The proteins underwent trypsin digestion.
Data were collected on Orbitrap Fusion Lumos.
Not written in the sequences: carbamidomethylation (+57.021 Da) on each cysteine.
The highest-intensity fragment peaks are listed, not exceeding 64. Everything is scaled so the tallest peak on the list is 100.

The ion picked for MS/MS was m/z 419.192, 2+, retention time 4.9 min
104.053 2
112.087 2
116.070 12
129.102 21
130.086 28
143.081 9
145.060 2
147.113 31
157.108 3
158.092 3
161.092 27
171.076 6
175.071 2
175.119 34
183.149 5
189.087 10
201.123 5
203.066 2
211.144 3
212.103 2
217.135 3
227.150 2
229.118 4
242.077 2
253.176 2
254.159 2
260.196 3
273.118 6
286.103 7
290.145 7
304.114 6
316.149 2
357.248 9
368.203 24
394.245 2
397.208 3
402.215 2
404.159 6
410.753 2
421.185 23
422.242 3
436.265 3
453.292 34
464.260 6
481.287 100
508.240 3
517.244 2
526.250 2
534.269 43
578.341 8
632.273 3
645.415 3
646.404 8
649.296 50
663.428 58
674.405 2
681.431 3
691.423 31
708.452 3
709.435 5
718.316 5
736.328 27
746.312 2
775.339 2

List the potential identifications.
TSDLMDR
Confidence in the match: 99%

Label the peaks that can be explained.
y1	175.119
y2	290.145
y3	421.185
y4	534.269
y5	649.296
y6	736.328
b2	189.087
b3	304.114
y1-H2O	157.108
y1-NH3	158.092
y2-NH3	273.118
y3-NH3	404.159
y4-NH3	517.244
y5-NH3	632.273
y5-H2O^2+	316.149
y6-H2O	718.316
b2-H2O	171.076
b3-H2O	286.103
a2	161.092
immonium M	104.053
immonium R-NH3	112.087

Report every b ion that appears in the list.
b2 and b3.

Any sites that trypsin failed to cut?
Zero missed sites.

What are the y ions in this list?
y1, y2, y3, y4, y5 and y6.

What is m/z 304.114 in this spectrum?
m/z 304.114 is labelled b3, which refers to the first 3 residues (TSD), charge 1+.